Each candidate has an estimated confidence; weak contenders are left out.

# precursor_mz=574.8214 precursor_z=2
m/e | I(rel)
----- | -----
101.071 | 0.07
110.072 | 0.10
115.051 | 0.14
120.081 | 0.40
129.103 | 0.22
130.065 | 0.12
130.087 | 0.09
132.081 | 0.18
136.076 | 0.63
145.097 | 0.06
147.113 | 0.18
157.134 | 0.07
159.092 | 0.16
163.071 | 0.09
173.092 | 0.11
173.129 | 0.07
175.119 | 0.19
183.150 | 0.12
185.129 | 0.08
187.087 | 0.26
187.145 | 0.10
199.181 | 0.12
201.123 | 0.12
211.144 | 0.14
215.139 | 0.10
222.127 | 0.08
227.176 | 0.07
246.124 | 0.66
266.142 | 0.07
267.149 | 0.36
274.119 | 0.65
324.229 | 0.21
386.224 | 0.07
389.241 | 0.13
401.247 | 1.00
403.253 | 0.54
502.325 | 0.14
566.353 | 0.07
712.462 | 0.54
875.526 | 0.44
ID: SWYPLLLEK
Match confidence: 0.99
Modifications: none
Chemical formula: C57H85N11O14
Mass error: +0.4 ppm
Matched intensity: 51%
Cleavages seen: 5 of 8
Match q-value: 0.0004
Order not shown by the fragments: S1-W2, P4-L5, L7-E8
Peak identities:
m/z 246.124: a2
m/z 274.119: b2
m/z 136.076: immonium Y
m/z 712.462: y6
m/z 875.526: y7
m/z 129.103: y1-18
m/z 324.229: int(PLL)
m/z 147.113: y1
m/z 159.092: immonium W
m/z 211.144: int(PL)
m/z 502.325: y4
m/z 389.241: y3
m/z 183.150: int(PL-28)
m/z 199.181: int(LL-28)
m/z 130.087: y1-17
m/z 566.353: int(PLLLE)
m/z 227.176: int(LL)

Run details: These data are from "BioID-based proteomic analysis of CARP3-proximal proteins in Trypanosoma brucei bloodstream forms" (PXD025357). The sample derives from Trypanosoma brucei. The sample: material: cells; time: bloodstream form. Proteins were proteolysed with trypsin. Measured on Q Exactive. Multiply charged fragments may be listed at their singly charged m/z, since the data were charge-deconvoluted.